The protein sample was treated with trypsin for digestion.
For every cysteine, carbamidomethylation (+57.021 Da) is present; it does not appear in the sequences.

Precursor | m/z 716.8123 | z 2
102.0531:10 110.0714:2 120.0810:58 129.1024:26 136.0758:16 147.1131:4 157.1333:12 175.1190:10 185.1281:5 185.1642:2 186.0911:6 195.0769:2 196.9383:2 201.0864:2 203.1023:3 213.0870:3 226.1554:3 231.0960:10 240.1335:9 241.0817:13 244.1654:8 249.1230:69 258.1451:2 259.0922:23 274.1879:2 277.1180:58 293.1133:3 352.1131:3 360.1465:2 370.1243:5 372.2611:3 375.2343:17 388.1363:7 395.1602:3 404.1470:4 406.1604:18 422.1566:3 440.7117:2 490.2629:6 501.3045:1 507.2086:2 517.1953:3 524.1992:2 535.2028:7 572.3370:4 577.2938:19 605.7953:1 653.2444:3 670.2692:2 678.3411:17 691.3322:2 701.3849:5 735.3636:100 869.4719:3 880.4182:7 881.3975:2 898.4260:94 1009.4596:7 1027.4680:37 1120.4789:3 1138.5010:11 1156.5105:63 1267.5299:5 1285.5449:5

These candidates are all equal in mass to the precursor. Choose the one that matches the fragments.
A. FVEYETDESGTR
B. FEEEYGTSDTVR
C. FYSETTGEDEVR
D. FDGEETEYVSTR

B = FEEEYGTSDTVR. Ion types: b and y; matched: 2 for A, 14 for B, 3 for C and 2 for D.

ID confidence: 99%
Fragment ions: 120.0810: imm. F, 136.0758: imm. Y, 175.1190: y1, 231.0960: EE-CO internal, 241.0817: EE-H2O internal, 249.1230: a2, 259.0922: EE internal, 274.1879: y2, 277.1180: b2, 293.1133: EY internal, 370.1243: EEE-H2O internal, 375.2343: y3, 388.1363: EEE internal, 404.1470: EEY-H2O internal, 406.1604: b3, 422.1566: EEY internal, 440.7117: y8-H2O++, 490.2629: y4, 507.2086: a4, 517.1953: b4-H2O, 535.2028: b4, 577.2938: y5, 678.3411: y6, 735.3636: y7, 880.4182: y8-H2O, 881.3975: y8-NH3, 898.4260: y8, 1009.4596: y9-H2O, 1027.4680: y9, 1138.5010: y10-H2O, 1156.5105: y10, 1285.5449: y11